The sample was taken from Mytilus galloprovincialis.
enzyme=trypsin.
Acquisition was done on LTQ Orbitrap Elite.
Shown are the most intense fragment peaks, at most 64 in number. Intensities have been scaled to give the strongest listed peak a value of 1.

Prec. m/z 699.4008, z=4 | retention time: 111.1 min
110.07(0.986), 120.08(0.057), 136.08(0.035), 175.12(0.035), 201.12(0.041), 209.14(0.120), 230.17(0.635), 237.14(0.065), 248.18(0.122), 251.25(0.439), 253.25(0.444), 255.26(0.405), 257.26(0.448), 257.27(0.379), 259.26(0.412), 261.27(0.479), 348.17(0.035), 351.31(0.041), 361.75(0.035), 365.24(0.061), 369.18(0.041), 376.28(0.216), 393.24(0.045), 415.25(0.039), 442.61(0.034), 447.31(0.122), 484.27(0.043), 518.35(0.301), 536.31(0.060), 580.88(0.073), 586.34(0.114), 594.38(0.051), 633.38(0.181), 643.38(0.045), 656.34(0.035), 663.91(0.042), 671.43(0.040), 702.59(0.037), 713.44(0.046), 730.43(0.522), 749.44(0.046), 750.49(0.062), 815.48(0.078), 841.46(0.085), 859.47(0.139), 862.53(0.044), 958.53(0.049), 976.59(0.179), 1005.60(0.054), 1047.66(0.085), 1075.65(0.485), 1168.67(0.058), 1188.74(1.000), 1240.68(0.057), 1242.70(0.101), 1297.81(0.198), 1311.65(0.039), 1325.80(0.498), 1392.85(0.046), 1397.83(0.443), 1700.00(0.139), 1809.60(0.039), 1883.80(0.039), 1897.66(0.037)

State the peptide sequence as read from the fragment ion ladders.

The precursor m/z of 699.4008 at charge 4+ translates to a neutral mass of 2793.574 Da.

For the y series, read from the C-terminus and start from water plus a proton (19.018):
y1 376.28: +357.26 = K(+229.16)
y2 447.31: +71.03 = A
y3 518.35: +71.04 = A
y4 633.38: +115.03 = D
y5 730.43: +97.05 = P
y6 859.47: +129.04 = E
y7 958.53: +99.06 = V
Beyond the last y ion, up to the whole peptide (MH+): 1836.05 = residues not identified by this step

Start at 1.007 (a proton) and follow the b series from the N-terminus:
b1 393.24: +392.23 = Y with the terminal +229.16
b2 750.49: +357.25 = K(+229.16)
b4 976.59: +226.10 = a gap that may be E + P (this step gives no order)
b5 1075.65: +99.06 = V
b6 1188.74: +113.09 = L/I
b7 1325.80: +137.06 = H
b? 1700.00: +374.20 = residues not identified by this step

Between the cleavages of b 1700.00 and y 958.53, by the precursor mass: 137.06 = H

Together the steps give (tmt)-YK(tmt)(226.10 Da)VLH(374.20 Da)HVEPDAAK(tmt), with each open stretch written as its mass. L is written for L/I.

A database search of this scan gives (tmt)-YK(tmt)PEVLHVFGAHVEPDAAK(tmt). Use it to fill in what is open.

PE weighs 226.095, for the gap of 226.10.
VFGA weighs 374.195, for the gap of 374.20.
Whole peptide: calculated 2793.579 Da, measured 2793.574.

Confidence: very strong, 99%
Annotated peaks:
* 110.07 = H immonium
* 120.08 = F immonium
* 136.08 = Y immonium
* 209.14 = internal-HV-CO
* 230.17 = intact tag
* 237.14 = internal-HV
* 365.24 = a1
* 376.28 = y1
* 393.24 = b1
* 442.61 = b7+++
* 447.31 = y2
* 518.35 = y3
* 633.38 = y4
* 730.43 = y5
* 750.49 = b2
* 841.46 = y6-H2O
* 859.47 = y6
* 958.53 = y7
* 976.59 = b4
* 1047.66 = a5
* 1075.65 = b5
* 1188.74 = b6
* 1297.81 = a7
* 1325.80 = b7
* 1700.00 = b11